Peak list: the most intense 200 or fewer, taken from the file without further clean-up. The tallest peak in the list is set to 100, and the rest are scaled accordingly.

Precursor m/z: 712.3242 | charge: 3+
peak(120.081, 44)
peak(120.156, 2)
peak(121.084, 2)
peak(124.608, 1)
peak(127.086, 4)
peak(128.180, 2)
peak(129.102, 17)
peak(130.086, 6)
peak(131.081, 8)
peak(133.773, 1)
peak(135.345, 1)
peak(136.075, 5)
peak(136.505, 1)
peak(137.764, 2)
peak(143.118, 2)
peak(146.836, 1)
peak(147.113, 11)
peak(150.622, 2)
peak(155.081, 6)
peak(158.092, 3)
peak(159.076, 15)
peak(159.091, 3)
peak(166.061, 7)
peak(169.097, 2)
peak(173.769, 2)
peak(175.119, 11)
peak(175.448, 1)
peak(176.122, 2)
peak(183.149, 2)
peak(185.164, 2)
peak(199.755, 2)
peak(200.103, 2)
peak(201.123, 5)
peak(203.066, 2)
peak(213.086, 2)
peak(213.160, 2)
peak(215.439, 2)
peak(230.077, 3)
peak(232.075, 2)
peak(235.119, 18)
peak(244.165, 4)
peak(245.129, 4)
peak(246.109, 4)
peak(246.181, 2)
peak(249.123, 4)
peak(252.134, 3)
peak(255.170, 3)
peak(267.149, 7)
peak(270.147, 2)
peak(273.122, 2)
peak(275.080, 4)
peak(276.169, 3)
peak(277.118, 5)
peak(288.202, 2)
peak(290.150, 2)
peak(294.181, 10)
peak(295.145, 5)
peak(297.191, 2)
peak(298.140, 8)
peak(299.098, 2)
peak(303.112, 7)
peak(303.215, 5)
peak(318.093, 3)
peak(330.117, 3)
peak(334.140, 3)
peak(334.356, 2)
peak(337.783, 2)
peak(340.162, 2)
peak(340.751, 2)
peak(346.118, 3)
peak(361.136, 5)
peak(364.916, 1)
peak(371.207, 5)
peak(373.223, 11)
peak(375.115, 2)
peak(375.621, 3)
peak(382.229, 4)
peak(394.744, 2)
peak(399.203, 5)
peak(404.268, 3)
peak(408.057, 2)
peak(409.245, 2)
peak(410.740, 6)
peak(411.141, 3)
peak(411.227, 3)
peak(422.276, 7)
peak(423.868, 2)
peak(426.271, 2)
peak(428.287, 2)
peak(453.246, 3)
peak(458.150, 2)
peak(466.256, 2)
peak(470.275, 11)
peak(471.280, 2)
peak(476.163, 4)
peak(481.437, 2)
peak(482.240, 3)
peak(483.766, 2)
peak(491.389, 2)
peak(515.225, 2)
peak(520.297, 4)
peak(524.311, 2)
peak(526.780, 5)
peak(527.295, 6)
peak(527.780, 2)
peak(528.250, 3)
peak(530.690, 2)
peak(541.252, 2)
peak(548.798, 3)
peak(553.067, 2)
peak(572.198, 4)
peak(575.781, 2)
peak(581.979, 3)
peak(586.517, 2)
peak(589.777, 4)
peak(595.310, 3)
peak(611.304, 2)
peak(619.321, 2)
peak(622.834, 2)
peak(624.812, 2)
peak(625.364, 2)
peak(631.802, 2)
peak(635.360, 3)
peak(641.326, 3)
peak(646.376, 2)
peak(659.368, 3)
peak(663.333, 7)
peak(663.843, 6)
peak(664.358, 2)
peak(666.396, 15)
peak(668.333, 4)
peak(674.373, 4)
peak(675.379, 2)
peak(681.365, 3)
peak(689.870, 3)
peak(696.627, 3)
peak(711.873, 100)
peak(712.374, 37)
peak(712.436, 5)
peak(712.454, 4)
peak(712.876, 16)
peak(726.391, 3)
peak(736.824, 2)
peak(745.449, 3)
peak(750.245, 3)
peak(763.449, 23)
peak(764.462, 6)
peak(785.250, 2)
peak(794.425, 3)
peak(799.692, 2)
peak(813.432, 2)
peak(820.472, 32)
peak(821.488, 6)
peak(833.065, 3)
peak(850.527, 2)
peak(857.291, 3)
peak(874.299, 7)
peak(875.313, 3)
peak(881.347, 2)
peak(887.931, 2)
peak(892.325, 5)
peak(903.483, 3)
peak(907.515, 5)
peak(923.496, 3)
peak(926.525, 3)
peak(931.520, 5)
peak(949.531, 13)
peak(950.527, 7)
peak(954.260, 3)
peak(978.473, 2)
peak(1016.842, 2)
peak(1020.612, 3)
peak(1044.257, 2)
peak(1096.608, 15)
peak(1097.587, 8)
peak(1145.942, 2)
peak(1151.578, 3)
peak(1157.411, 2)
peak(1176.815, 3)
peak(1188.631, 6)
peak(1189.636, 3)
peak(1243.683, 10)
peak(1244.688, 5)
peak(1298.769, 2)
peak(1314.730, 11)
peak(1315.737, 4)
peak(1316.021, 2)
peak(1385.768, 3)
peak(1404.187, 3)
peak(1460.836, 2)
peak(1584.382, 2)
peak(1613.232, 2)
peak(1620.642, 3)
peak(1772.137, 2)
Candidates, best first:
* TGSDDNC[Carbamidomethyl]AAFFEGPPFKFK	secure, 99%
PTMs: carbamidomethylation on C7
Chemical formula: C97H135N23O30S
Monoisotopic mass: 2133.9466 Da
Cleavages seen: 12 of 18
Protein: WD repeat-containing protein 1 (WDR1, O75083)
Protein's organism: Homo sapiens
Observed mass: 2133.951 Da
Residues the ladder does not order: T1-G2, N6-C7, A8-F10, F11-E12, P15-F16
Ions assigned: y1 (147.113) | y2 (294.181) | y3 (422.276) | y5 (666.396) | y6 (763.449) | y6++ (382.229) | y7 (820.472) | y7++ (410.740) | y9++ (548.798) | b2 (159.076) | b3 (246.109) | b4 (361.136) | b5 (476.163) | b7 (750.245) | y1-H2O (129.102) | y1-NH3 (130.086) | y2-H2O (276.169) | y3-H2O (404.268) | y8-H2O++ (466.256) | b5-H2O (458.150) | b6-H2O (572.198) | b9-H2O (874.299) | a2 (131.081) | GPP internal (252.134) | AAF internal (290.150) | C[Carbamidomethyl]AA internal (303.112) | SDD internal (318.093) | FEG internal (334.140) | NC[Carbamidomethyl]A internal (346.118) | PFK internal (373.223) | GSDD internal (375.115) | GPPF internal (399.203) | PPFK internal (470.275) | imm(F) (120.081) | imm(F) iso1 (121.084) | PPFK internal iso1 (471.280)

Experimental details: In terms of species, the sample is from Homo sapiens. Sample conditions: clinical group: histologically normal; time: fetal; material: gut; extract: basic reversed-phase peptide fractionation; method: basic reversed-phase fractionation, LTQ Orbitrap Elite; fraction: 13. Fragment ions were generated by HCD.